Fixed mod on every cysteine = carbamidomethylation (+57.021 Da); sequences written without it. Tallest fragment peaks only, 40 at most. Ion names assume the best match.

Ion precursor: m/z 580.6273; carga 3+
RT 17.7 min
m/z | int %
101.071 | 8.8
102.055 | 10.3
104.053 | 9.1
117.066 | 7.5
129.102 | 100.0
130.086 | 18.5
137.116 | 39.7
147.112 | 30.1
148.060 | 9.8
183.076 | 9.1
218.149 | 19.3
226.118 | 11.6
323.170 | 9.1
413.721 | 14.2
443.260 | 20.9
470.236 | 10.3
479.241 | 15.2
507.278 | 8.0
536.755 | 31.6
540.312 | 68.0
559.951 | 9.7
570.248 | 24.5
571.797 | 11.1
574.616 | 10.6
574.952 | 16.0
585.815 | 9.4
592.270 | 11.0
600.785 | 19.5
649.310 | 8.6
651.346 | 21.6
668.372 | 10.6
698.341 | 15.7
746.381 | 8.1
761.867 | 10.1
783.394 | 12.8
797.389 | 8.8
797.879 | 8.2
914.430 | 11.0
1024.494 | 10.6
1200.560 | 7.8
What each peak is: 147.112 y1 | 218.149 y2 | 443.260 y4 | 540.312 y5 | 668.372 y6 | 783.394 y7 | 914.430 y8 | 585.815 y10 2+ | 183.076 b2 | 570.248 b6 | 698.341 b7 | 413.721 b8 2+ | 479.241 b9 2+ | 536.755 b10 2+ | 1200.560 b11 | 600.785 b11 2+ | 649.310 b12 2+ | 761.867 b14 2+ | 797.389 b15 2+ | 129.102 y1-H2O | 130.086 y1-NH3 | 651.346 y6-NH3 | 470.236 b9-H2O 2+ | 592.270 b11-NH3 2+ | 574.616 prec-H2O 3+ | 574.952 prec-NH3 3+ | 226.118 internal-QP | 323.170 internal-QPP | 101.071 immonium Q | 104.053 immonium M
First choice: [Gln->pyro-Glu]-QAGSKDKKMDQPPQAK (confidence 99%)
Modifications: cyclisation to pyroglutamate on the N-terminus
Elemental formula: C73H122N22O25S
Precursor error: -4.1 ppm
Bonds covered: 10 of 15
From protein: Heat shock 70 kDa protein 4 (HSPA4, P34932)
Protein positions: 553-568
Protein's organism: Homo sapiens
Order not fixed by the main ion series: Q1-A2, G3-D6, P13-Q14

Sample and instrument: Organism: Homo sapiens. Sample details: material: cell lysate; method: SILAC, Q Exactive; silac pair: MCF-10A vs MCF-7. For these spectra the fragmentation method was HCD.